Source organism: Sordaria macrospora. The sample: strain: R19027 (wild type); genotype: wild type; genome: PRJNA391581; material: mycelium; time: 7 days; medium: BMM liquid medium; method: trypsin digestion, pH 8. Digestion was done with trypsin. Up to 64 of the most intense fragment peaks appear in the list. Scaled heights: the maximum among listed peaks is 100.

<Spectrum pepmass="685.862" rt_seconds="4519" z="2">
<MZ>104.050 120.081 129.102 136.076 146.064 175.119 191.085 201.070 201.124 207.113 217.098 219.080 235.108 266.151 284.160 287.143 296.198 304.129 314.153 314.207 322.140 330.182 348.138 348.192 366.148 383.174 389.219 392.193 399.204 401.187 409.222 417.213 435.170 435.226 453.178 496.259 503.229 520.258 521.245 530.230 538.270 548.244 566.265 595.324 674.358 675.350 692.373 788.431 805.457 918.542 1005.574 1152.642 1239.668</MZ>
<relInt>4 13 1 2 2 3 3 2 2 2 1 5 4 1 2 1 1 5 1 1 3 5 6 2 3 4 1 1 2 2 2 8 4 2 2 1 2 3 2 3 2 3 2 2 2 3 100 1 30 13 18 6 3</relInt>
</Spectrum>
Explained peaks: 175.119 [y1]; 409.222 [y3]; 595.324 [y5]; 692.373 [y6]; 805.457 [y7]; 918.542 [y8]; 1005.574 [y9]; 1152.642 [y10]; 1239.668 [y11]; 219.080 [b2]; 366.148 [b3]; 453.178 [b4]; 566.265 [b5]; 392.193 [y3-NH3]; 674.358 [y6-H2O]; 675.350 [y6-NH3]; 788.431 [y7-NH3]; 201.070 [b2-H2O]; 348.138 [b3-H2O]; 435.170 [b4-H2O]; 191.085 [a2]; 538.270 [a5]; 201.124 [internal-SL]; 207.113 [internal-SF-CO]; 217.098 [internal-SF-H2O]; 235.108 [internal-SF]; 266.151 [internal-PSV-H2O]; 284.160 [internal-PSV]; 296.198 [internal-SLI-H2O]; 304.129 [internal-SFS-H2O]; 314.207 [internal-SLI]; 322.140 [internal-SFS]; 330.182 [internal-FSL-H2O]; 348.192 [internal-FSL]; 435.226 [internal-SFSL]; 120.081 [F immonium]; 136.076 [Y immonium]
Sequence: MSFSLIPSVYAR
Confidence: 0.99
Also possible: none found
Molecular formula: C63H99N15O17S
Intensity explained: 86%
Bonds covered: 9 of 11
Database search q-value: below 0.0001
Observed mass: 1369.709 Da
Stretches of unproven order: S8-V9, Y10-A11